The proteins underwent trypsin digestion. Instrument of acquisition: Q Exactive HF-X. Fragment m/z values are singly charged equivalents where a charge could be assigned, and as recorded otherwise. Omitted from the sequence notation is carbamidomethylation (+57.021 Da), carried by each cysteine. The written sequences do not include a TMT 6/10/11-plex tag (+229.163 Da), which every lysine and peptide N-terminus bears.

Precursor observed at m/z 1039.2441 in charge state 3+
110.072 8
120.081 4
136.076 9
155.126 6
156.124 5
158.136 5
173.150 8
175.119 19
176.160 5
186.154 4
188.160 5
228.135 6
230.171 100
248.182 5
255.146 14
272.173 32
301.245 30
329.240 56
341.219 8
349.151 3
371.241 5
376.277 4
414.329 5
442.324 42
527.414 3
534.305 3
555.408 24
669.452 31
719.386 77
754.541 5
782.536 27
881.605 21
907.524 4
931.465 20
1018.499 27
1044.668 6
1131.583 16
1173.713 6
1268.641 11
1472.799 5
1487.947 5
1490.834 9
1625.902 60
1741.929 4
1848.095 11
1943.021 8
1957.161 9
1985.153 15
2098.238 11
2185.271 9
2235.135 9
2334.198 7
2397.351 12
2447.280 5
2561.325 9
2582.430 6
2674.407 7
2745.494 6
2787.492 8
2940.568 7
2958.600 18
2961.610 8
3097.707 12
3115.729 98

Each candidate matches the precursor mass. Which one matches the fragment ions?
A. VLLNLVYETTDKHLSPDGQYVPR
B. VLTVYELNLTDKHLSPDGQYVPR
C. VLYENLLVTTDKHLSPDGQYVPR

(A)
Per candidate, the matched b and y ions number 33 for A, 22 for B and 24 for C.

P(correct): 0.99
Assignments:
- intact tag, 230.171
- p, 3115.729
- y6, 719.386
- y12, 1625.902
- b1, 329.240
- b2, 442.324
- y2, 272.173
- b4, 669.452
- a1, 301.245
- b5, 782.536
- y9, 1018.499
- b3, 555.408
- b6, 881.605
- y8, 931.465
- y1, 175.119
- y10, 1131.583
- b13, 1985.153
- y2-17, 255.146
- b17, 2397.351
- b12, 1848.095
- y11, 1268.641
- b14, 2098.238
- b15, 2185.271
- b11, 1490.834
- y17, 2235.135
- y20, 2561.325
- a13, 1957.161
- immonium Y, 136.076
- y22, 2787.492
- immonium H, 110.072
- LLN internal, 341.219
- y15, 1943.021
- y18, 2334.198
- y21, 2674.407
- b19, 2582.430
- b7, 1044.668
- b20, 2745.494
- b8, 1173.713
- LN internal, 228.135
- y3, 371.241
- y19, 2447.280
- a2, 414.329
- a5, 754.541
- y4, 534.305
- a3, 527.414
- GQY internal, 349.151